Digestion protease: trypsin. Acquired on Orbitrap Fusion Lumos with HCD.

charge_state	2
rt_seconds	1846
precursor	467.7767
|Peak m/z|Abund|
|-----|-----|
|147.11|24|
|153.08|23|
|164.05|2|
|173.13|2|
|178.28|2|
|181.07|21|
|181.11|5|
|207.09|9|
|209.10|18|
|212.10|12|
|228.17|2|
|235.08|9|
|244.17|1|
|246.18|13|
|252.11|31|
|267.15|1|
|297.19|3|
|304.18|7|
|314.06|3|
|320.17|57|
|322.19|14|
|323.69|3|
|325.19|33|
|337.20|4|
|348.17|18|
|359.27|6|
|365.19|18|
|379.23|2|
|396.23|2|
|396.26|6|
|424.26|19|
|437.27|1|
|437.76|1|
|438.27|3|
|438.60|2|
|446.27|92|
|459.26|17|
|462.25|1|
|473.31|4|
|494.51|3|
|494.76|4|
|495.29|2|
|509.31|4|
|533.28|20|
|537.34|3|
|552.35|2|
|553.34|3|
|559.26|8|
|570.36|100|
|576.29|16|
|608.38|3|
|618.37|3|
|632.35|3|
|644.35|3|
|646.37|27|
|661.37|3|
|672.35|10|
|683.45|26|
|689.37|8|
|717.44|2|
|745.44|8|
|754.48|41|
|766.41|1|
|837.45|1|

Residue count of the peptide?
The peptide is 8 residues long.

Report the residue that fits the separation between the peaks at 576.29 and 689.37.
gap=113.08; residue=leucine or isoleucine (L/I); residue mass=113.08

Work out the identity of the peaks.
{"y1": 147.11, "y2": 246.18, "y3": 359.27, "y4": 473.31, "y5": 570.36, "y6": 683.45, "y7": 754.48, "b1": 181.07, "b2": 252.11, "b3": 365.19, "b4": 462.25, "b5": 576.29, "b6": 689.37, "y2-H2O": 228.17, "y5-NH3": 553.34, "b5-NH3": 559.26, "b6-NH3": 672.35, "a1": 153.08, "a3": 337.20, "a6": 661.37, "precursor-NH3 2+": 459.26, "int PN": 212.10, "int IPN": 325.19, "int AIPN": 396.23, "int PNLV": 424.26, "int IPNL": 438.27}

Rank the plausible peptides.
[Carbamyl]-HAIPNLVK
Match confidence: good, 90%

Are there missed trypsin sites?
No, none.

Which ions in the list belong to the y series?
y1, y2, y3, y4, y5, y6 and y7.

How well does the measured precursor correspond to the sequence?
With a calculated m/z of 467.7771, the error comes to -0.8 ppm.

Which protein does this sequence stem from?
Catenin delta-1 (CTNND1, O60716, Homo sapiens), residues 750 to 757; number of other genes with the same peptide: 2.